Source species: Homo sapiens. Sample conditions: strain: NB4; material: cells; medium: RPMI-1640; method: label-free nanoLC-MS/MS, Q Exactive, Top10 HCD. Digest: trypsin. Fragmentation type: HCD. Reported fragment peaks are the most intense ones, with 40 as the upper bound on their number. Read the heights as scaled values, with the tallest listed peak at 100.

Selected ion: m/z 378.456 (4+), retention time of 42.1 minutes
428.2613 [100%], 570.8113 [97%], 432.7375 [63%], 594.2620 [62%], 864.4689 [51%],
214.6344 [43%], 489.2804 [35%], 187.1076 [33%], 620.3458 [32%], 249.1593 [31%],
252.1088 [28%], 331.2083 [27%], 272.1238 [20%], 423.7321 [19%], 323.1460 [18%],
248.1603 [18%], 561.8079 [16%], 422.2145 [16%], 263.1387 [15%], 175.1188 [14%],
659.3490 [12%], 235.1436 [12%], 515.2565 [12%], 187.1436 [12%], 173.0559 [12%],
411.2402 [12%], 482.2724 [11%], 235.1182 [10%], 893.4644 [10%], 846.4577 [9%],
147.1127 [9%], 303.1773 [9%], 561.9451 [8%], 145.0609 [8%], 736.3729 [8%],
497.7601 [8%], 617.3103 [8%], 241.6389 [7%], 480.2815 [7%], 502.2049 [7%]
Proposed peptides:
  VGDVYIPREPHTK (confident, 99%)
Chemical formula: C68H107N19O20
Taxon: Homo sapiens
Stretches of unproven order: V1-D3, P7-E9, P10-H11
Matched peaks: 145.0609 = int. GD-CO, 147.1127 = y1, 173.0559 = int. GD, 235.1182 = int. PH, 235.1436 = int. VY-CO, 241.6389 = y4 2+, 248.1603 = y2, 263.1387 = int. VY, 272.1238 = b3, 423.7321 = y7-H2O 2+, 432.7375 = y7 2+, 482.2724 = y4, 489.2804 = y8 2+, 561.8079 = y9-H2O 2+, 570.8113 = y9 2+, 620.3458 = y10 2+, 846.4577 = y7-H2O, 864.4689 = y7